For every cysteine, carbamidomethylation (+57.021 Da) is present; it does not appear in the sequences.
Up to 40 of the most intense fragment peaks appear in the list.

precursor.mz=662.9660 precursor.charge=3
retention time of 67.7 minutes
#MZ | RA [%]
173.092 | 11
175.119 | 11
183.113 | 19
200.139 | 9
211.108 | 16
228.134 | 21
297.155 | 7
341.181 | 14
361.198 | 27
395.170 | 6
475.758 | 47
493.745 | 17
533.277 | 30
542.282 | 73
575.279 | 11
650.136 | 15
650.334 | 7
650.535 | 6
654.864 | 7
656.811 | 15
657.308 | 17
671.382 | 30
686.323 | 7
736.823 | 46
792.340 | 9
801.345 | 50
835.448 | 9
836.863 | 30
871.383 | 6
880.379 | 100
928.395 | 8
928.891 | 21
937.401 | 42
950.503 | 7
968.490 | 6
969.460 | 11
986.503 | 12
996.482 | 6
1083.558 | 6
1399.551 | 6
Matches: {"LNSAECYYPERNEWR": "99%"}
PTMs: only the fixed ones
Elemental formula: C86H123N25O28S
Calculated monoisotopic mass: 1985.8690 Da
Share of listed intensity explained: 59%
From protein: Kelch-like ECH-associated protein 1 (KEAP1, Q14145)
Position in protein: 484-498
Organism: Homo sapiens
Precursor neutral mass: 1985.876 Da
Order not fixed by the main ion series: P9-E13
Assigned peaks:
175.119: y1
200.139: a2
211.108: b2-NH3
228.134: b2
297.155: b3-H2O
361.198: y2
493.745: y7^2
575.279: y8^2
656.811: y9^2
657.308: y9^2 13C
736.823: y10^2
792.340: y11-H2O^2
801.345: y11^2
836.863: y12^2
871.383: y13-H2O^2
880.379: y13^2
928.395: y14-H2O^2
928.891: y14-NH3^2
937.401: y14^2
969.460: y7-NH3

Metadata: Organism(s): Homo sapiens. Protein cleavage by trypsin. Fragmentation method: HCD.